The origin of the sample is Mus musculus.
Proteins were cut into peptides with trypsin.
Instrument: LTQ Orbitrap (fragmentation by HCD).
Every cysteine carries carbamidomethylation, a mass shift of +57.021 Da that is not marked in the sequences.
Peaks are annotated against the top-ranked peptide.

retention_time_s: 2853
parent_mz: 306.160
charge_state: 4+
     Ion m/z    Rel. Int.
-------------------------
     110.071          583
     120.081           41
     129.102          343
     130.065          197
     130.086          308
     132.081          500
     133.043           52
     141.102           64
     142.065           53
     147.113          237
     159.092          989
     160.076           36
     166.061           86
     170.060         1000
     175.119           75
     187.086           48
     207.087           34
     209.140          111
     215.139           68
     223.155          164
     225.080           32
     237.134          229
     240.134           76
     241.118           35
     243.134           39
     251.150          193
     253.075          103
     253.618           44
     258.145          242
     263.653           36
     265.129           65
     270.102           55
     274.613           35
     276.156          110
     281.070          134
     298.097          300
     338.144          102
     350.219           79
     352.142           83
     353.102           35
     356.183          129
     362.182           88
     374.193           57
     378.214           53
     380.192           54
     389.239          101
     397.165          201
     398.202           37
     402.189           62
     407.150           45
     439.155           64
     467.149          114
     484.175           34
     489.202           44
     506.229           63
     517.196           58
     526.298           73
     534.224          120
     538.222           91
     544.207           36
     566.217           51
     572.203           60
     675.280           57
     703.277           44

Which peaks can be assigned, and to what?
immonium W at 159.092, immonium H at 110.071, y1-18 at 129.102, y1-17 at 130.086, y2-18 at 258.145, y1 at 147.113, int CHV at 397.165, int CHVH at 534.224, y2 at 276.156, y3 at 389.239, int HLE-18 at 362.182, int VHL at 350.219, y4 at 526.298, int HVH at 374.193, int HLE at 380.192, immonium C(cam) at 133.043, y4(2+) at 263.653, int WCH at 484.175

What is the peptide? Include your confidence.
LWCHVHLEK (confidence 98%)

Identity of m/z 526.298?
Peak m/z 526.298 -> y4: the last 4 residues (HLEK), charge 1+.